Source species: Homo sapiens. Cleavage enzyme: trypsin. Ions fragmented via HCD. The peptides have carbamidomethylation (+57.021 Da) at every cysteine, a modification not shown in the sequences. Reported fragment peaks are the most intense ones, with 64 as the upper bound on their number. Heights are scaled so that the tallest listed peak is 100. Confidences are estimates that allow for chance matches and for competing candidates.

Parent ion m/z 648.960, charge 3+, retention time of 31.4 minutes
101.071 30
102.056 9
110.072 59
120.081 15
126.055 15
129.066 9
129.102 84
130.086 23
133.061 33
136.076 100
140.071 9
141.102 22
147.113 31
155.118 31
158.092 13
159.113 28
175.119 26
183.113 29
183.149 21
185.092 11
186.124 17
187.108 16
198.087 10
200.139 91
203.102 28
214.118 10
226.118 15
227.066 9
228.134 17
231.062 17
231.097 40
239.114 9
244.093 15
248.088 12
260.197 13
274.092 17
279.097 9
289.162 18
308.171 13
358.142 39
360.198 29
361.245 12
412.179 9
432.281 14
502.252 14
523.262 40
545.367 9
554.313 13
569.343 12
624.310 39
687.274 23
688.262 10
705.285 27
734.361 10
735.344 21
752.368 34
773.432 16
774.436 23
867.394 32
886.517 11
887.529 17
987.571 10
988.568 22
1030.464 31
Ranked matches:
1. QVM[Oxidation]ADSGPIYDQTYAGGR (99%)
PTMs: oxidation on M3 | Elemental formula: C82H125N23O30S | Explained intensity: 44% | Neutral mass: 1943.858 Da
Peak assignments:
101.071 30 a1
102.056 9 ?
110.072 59 ?
120.081 15 ?
126.055 15 ?
129.066 9 int(AG)
129.102 84 ?
130.086 23 ?
133.061 33 ?
136.076 100 immonium Y
140.071 9 ?
141.102 22 ?
147.113 31 ?
155.118 31 ?
158.092 13 y1-NH3
159.113 28 ?
175.119 26 y1
183.113 29 ?
183.149 21 ?
185.092 11 ?
186.124 17 ?
187.108 16 ?
198.087 10 ?
200.139 91 a2
203.102 28 ?
214.118 10 ?
226.118 15 ?
227.066 9 ?
228.134 17 b2
231.062 17 ?
231.097 40 ?
239.114 9 ?
244.093 15 int(DQ)
248.088 12 ?
260.197 13 ?
274.092 17 ?
279.097 9 int(YD)
289.162 18 y3
308.171 13 ?
358.142 39 b3-NH3
360.198 29 y4
361.245 12 ?
412.179 9 ?
432.281 14 ?
502.252 14 ?
523.262 40 y5
545.367 9 ?
554.313 13 ?
569.343 12 ?
624.310 39 y6
687.274 23 b7-H2O
688.262 10 b7-NH3
705.285 27 b7
734.361 10 y7-H2O
735.344 21 y7-NH3
752.368 34 y7
773.432 16 ?
774.436 23 ?
867.394 32 y8
886.517 11 ?
887.529 17 ?
987.571 10 ?
988.568 22 ?
1030.464 31 y9